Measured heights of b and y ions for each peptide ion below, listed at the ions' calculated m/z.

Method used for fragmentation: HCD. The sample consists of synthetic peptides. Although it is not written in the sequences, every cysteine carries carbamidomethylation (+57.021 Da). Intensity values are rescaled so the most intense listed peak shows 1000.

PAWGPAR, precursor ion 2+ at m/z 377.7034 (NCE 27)
BEGIN PEAKS
169.097;320 "b2"
175.119;60 "y1"
293.658;10 "y5++"
343.209;90 "y3"
355.176;30 "b3"
400.230;400 "y4"
412.198;40 "b4"
586.310;1000 "y5"
657.347;650 "y6"
END PEAKS

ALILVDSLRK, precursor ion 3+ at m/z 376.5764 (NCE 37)
BEGIN PEAKS
147.113;50 "y1"
185.128;260 "b2"
252.169;50 "y4++"
298.213;20 "b3"
303.214;50 "y2"
309.682;30 "y5++"
359.216;60 "y6++"
415.758;20 "y7++"
416.298;60 "y3"
503.330;780 "y4"
618.357;1000 "y5"
717.425;800 "y6"
830.509;310 "y7"
END PEAKS

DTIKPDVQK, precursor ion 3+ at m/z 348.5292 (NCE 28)
BEGIN PEAKS
147.113;210 "y1"
217.082;90 "b2"
275.171;110 "y2"
293.663;100 "y5++"
357.711;240 "y6++"
374.240;180 "y3"
414.253;60 "y7++"
464.777;30 "y8++"
489.267;80 "y4"
586.320;1000 "y5"
714.414;110 "y6"
END PEAKS

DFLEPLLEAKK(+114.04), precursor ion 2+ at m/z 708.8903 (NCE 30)
BEGIN PEAKS
261.156;50 "y1"
263.103;550 "b2"
376.187;300 "b3"
389.251;90 "y2"
456.779;220 "y7++"
460.288;120 "y3"
505.229;90 "b4"
589.330;120 "y4"
702.414;110 "y5"
715.366;10 "b6"
815.499;50 "y6"
828.450;10 "b7"
912.551;1000 "y7"
1041.594;120 "y8"
1154.678;40 "y9"
END PEAKS

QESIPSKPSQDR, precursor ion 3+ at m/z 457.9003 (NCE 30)
BEGIN PEAKS
175.119;80 "y1"
258.108;40 "b2"
301.648;190 "y5++"
345.140;30 "b3"
365.696;140 "y6++"
409.212;40 "y7++"
418.204;40 "y3"
457.738;930 "y8++"
505.237;130 "y4"
514.280;20 "y9++"
557.796;30 "y10++"
602.289;1000 "y5"
622.318;20 "y11++"
730.384;70 "y6"
817.416;120 "y7"
914.469;80 "y8"
END PEAKS

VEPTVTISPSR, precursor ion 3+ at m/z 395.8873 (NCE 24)
BEGIN PEAKS
175.119;50 "y1"
180.106;70 "y3++"
223.622;250 "y4++"
229.118;260 "b2"
262.151;100 "y2"
280.164;220 "y5++"
359.204;760 "y3"
427.219;40 "b4"
446.236;1000 "y4"
479.272;120 "y9++"
526.287;70 "b5"
559.320;210 "y5"
627.335;220 "b6"
660.367;140 "y6"
759.436;50 "y7"
860.484;70 "y8"
END PEAKS

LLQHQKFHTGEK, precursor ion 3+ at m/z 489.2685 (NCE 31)
BEGIN PEAKS
147.113;519 "y1"
227.175;259 "b2"
276.155;37 "y2"
286.145;173 "y5++"
333.177;185 "y3"
355.234;86 "b3"
423.727;49 "y7++"
434.225;432 "y4"
448.261;37 "b7++"
487.756;74 "y8++"
492.293;49 "b4"
516.791;99 "b8++"
556.286;1000 "y9++"
571.283;333 "y5"
595.825;49 "b10++"
620.315;432 "y10++"
660.346;309 "b11++"
676.857;753 "y11++"
718.352;198 "y6"
846.447;173 "y7"
895.515;37 "b7"
974.505;148 "y8"
1111.564;86 "y9"
END PEAKS